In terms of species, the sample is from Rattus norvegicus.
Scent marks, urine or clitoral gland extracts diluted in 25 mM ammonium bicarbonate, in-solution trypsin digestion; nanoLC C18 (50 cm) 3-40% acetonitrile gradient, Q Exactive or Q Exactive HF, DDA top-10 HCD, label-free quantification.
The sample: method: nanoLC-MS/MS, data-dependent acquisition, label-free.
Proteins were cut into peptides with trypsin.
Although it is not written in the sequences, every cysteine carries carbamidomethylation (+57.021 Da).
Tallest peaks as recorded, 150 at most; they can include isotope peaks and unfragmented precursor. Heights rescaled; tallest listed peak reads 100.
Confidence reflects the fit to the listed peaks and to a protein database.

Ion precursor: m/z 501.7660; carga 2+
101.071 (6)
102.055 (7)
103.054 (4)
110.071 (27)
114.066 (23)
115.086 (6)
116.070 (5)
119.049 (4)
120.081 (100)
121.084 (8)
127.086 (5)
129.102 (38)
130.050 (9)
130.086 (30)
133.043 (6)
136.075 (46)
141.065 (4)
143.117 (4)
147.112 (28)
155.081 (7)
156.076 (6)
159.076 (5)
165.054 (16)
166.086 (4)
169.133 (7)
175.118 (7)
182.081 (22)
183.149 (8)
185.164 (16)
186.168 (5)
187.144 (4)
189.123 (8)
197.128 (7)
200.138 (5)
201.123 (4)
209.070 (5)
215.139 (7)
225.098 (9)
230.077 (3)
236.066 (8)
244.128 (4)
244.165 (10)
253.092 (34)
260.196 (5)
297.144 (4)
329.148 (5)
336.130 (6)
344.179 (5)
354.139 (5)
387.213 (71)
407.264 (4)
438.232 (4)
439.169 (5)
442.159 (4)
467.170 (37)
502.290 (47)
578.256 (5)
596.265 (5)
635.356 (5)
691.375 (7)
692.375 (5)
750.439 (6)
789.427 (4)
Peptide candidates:
  DHTLEFLK - 98%
PTMs: none
Mass error: -0.7 ppm
Intensity explained: 40%
Bond coverage: 5 of 7
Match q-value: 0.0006
Protein: Collectrin (Cltrn, Q9ESG3)
Residues: 120-127
Species: Rattus norvegicus
Residues the ladder does not order: D1-H2, L4-E5
Peak assignments: 147.112 is y1, 260.196 is y2, 407.264 is y3, 750.439 is y6, 253.092 is b2, 354.139 is b3, 596.265 is b5, 129.102 is y1-H2O, 130.086 is y1-NH3, 336.130 is b3-H2O, 578.256 is b5-H2O, 225.098 is a2, 344.179 is internal TLE, 102.055 is imm(E), 110.071 is imm(H), 120.081 is imm(F), 121.084 is imm(F) 13C